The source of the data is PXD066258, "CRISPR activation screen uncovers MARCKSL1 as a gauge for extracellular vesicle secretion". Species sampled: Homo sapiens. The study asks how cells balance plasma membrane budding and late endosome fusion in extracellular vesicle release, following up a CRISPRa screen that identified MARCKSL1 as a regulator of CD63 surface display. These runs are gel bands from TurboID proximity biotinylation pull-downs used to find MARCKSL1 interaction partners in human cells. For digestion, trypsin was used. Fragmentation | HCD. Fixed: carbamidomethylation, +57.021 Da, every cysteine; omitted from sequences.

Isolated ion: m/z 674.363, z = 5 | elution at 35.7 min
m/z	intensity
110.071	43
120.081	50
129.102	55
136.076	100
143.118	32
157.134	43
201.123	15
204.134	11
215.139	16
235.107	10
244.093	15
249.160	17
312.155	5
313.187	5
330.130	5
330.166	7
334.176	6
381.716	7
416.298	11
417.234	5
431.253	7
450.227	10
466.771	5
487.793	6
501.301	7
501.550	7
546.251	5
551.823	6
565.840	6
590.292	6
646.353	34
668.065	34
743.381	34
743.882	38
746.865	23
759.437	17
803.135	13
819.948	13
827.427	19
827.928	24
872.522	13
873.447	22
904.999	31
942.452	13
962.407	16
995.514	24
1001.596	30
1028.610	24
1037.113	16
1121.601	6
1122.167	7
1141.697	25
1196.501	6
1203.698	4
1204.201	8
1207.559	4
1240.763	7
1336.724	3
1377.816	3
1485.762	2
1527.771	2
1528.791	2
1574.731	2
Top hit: LAGDACTCLYAVAPSKVNVHVLGVLLGQKEGK 0.90
Modified residues: only the fixed ones; Calculated mass: 3366.7792 Da; Intensity explained: 51%; Bond coverage: 13 of 31; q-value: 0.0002; Protein match: Superkiller complex protein 3 (SKIC3, Q6PGP7); Precursor neutral mass: 3366.779 Da
Labelled peaks:
| m/z | ion |
|---|---|
| 110.071 | imm(H) |
| 129.102 | y1-H2O |
| 136.076 | imm(Y) |
| 157.134 | a2 |
| 204.134 | y2 |
| 235.107 | YA internal |
| 244.093 | AGD internal |
| 313.187 | PSK internal |
| 334.176 | YAV internal |
| 646.353 | y6 |
| 668.065 | y19+++ |
| 759.437 | y7 |
| 872.522 | y8 |
| 962.407 | b9 |
| 1001.596 | y19++ |
| 1028.610 | y10 |
| 1037.113 | y20++ |
| 1122.167 | y22++ |
| 1141.697 | y11 |
| 1196.501 | b11 |
| 1203.698 | y23++ |
| 1204.201 | y23++ 13C |
| 1240.763 | y12 |
| 1377.816 | y13 |